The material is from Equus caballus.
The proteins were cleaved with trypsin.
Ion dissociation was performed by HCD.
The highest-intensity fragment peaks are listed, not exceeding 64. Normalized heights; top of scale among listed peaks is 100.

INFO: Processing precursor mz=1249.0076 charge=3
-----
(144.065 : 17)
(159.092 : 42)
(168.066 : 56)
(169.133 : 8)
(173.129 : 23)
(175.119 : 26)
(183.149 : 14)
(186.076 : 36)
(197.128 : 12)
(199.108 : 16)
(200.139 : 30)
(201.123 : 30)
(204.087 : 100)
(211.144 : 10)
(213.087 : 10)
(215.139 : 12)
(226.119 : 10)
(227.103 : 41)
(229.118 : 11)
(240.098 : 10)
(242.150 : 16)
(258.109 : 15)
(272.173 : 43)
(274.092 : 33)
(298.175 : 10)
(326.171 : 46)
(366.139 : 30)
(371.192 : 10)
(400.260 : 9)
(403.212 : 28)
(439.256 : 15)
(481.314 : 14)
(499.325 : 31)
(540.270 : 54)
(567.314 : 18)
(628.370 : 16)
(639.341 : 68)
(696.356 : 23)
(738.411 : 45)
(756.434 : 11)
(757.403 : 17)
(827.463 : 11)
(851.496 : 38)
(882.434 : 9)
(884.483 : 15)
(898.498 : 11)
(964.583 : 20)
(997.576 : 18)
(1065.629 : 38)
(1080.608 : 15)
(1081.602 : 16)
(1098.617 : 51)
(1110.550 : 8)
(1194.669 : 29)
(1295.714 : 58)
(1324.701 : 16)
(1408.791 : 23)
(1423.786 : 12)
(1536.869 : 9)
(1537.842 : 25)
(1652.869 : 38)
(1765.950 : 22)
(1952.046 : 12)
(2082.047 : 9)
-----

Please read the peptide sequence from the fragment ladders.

At charge 3+, a precursor m/z of 1249.0076 gives a neutral mass of 3744.001 Da.

y ladder as read from the C-terminus, with water plus a proton (19.018) as the base:
y1 175.119: +156.101 = R
y2 272.173: +97.054 = P
y3 403.212: +131.039 = M
y4 540.270: +137.058 = H
y5 639.341: +99.071 = V
y6 738.411: +99.070 = V
y7 851.496: +113.085 = L/I
y8 964.583: +113.087 = L/I
y9 1065.629: +101.046 = T
y10 1194.669: +129.040 = E
y11 1295.714: +101.045 = T
y12 1408.791: +113.077 = L/I
y13 1537.842: +129.051 = E
y14 1652.869: +115.027 = D
y15 1765.950: +113.081 = L/I
y16 1952.046: +186.096 = W
What remains between the final y ion and the whole peptide (MH+)? 1792.96 = a gap, not read here

b ions in order from the N-terminus, measured from a proton (1.007):
b2 201.123: +200.116 = a gap that could be L/I + S, or T + V
b4 400.260: +199.137 = a gap that could be A + K
b5 499.325: +99.065 = V
b6 628.370: +129.045 = E
b7 756.434: +128.064 = Q
b8 884.483: +128.049 = Q
b9 997.576: +113.093 = L/I
b10 1098.617: +101.041 = T
b12 1324.701: +226.084 = a gap that could be E + P
b13 1423.786: +99.085 = V
b14 1536.869: +113.083 = L/I

Across the two ladders, b 1536.869 to the complement of y 1952.046: 257.10 = a gap that could be A + W, or E + Q

From these steps alone: (200.116 Da)(199.137 Da)VEQQLT(226.084 Da)VL(257.10 Da)WLDELTETLLVVHMPR. Mass does not tell L from I, so L stands for either.

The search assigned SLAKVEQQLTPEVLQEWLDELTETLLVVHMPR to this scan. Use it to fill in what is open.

- SL: calculated 200.116, observed 200.116
- AK: calculated 199.132, observed 199.137
- PE: calculated 226.095, observed 226.084
- QE: calculated 257.101, observed 257.10
The whole peptide comes to 3743.981 Da, against 3744.001 measured.

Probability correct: 90%
Assignments:
  159.092 imm W
  173.129 a2
  175.119 y1
  197.128 internal LT-H2O
  199.108 internal TP
  200.139 internal AK
  201.123 b2
  215.139 internal LT
  227.103 internal PE
  229.118 internal VE
  240.098 internal EQ-H2O
  242.150 internal QL
  258.109 internal EQ
  272.173 y2
  326.171 internal PEV
  371.192 internal LQE
  400.260 b4
  403.212 y3
  439.256 internal PEVL
  481.314 b5-H2O
  499.325 b5
  540.270 y4
  567.314 internal PEVLQ
  628.370 b6
  639.341 y5
  696.356 internal PEVLQE
  738.411 y6
  756.434 b7
  851.496 y7
  884.483 b8
  964.583 y8
  997.576 b9
  1065.629 y9
  1080.608 b10-H2O
  1081.602 b10-NH3
  1098.617 b10
  1194.669 y10
  1295.714 y11
  1324.701 b12
  1408.791 y12
  1423.786 b13
  1536.869 b14
  1537.842 y13
  1652.869 y14
  1765.950 y15
  1952.046 y16